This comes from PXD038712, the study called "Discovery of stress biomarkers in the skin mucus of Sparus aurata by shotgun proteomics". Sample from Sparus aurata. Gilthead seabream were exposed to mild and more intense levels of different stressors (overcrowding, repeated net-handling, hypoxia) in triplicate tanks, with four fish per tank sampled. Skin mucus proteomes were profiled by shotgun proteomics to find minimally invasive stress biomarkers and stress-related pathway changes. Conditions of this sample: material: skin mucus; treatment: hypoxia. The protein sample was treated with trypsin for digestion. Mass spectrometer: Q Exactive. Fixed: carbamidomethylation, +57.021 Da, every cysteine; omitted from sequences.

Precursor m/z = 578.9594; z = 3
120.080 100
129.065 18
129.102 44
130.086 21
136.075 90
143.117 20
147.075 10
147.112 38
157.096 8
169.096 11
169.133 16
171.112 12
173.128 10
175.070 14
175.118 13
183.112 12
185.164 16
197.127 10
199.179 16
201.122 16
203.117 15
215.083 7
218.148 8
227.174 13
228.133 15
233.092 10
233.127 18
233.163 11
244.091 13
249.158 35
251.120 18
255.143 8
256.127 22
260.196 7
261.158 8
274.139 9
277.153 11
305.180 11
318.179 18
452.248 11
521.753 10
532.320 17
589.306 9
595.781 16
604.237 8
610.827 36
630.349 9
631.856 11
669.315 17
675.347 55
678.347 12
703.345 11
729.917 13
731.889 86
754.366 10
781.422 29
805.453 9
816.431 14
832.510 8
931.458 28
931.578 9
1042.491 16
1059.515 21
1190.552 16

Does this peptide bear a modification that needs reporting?
Negative.

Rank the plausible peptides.
GAVGLFMQDLNHFSAK (very high)

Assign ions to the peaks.
mz,ion
147.112,y1
218.148,y2
305.180,y3
452.248,y4
589.306,y5
703.345,y6
816.431,y7
931.458,y8
1059.515,y9
1190.552,y10
595.781,y10²⁺
669.315,y11²⁺
754.366,y13²⁺
129.065,b2
228.133,b3
129.102,y1-H2O
130.086,y1-NH3
201.122,y2-NH3
1042.491,y9-NH3
521.753,y9-NH3²⁺
318.179,GLF internal
120.080,immonium F

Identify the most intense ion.
Assignment for m/z 120.080: immonium F, i.e. the immonium ion of phenylalanine.

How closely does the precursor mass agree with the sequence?
Referenced to the computed m/z of 578.9593, the error is +0.3 ppm.

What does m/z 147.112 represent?
Peak at m/z 147.112, assigned y1: the last residue (K), charge 1+.

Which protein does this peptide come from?
Biliverdin reductase A (blvra, A0A671UCA6), residues 241 to 256.